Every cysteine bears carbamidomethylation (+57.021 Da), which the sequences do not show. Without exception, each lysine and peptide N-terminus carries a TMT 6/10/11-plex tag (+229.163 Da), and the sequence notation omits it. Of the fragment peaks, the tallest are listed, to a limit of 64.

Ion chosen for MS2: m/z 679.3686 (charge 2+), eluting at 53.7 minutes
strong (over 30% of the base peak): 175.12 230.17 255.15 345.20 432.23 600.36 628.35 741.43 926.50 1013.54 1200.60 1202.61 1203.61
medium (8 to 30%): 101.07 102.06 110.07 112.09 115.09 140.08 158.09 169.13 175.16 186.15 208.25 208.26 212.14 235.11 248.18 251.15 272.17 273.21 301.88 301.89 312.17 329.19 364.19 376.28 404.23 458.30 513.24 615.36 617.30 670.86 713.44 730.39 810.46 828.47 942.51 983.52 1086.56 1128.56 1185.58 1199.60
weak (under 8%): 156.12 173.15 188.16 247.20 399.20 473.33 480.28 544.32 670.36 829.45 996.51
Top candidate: DSPVLSNSGPR
Match probability: 99%
Molecular formula: C54[13C]4H97N16[15N]O20
Monoisotopic mass: 1356.7200 Da
Precursor mass error: +1.9 ppm
Share of listed intensity explained: 59%
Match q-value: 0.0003
What each peak is: y1 = 175.12, y2 = 272.17, y3 = 329.19, y6 = 617.30, y7 = 730.39, y8 = 829.45, y9 = 926.50, y10 = 1013.54, b1 = 345.20, b2 = 432.23, b4 = 628.35, b5 = 741.43, b6 = 828.47, b7 = 942.51, b9 = 1086.56, y1-NH3 = 158.09, y2-NH3 = 255.15, y3-NH3 = 312.17, y4-NH3 = 399.20, y5-NH3 = 513.24, y10-NH3 = 996.51, b6-H2O = 810.46, a2 = 404.23, a4 = 600.36, a5 = 713.44, precursor-H2O^2 = 670.36, precursor-NH3^2 = 670.86, imm R-NH3 = 112.09, cleaved tag = 230.17

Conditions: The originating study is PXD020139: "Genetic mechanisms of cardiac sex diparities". The sample is from Mus musculus. Sample conditions: material: heart; mixed conditions: sexes and strains or genotypes in one TMT set; fraction: 3. enzyme=trypsin. Mass spectrometer Q Exactive HF, fragmentation HCD.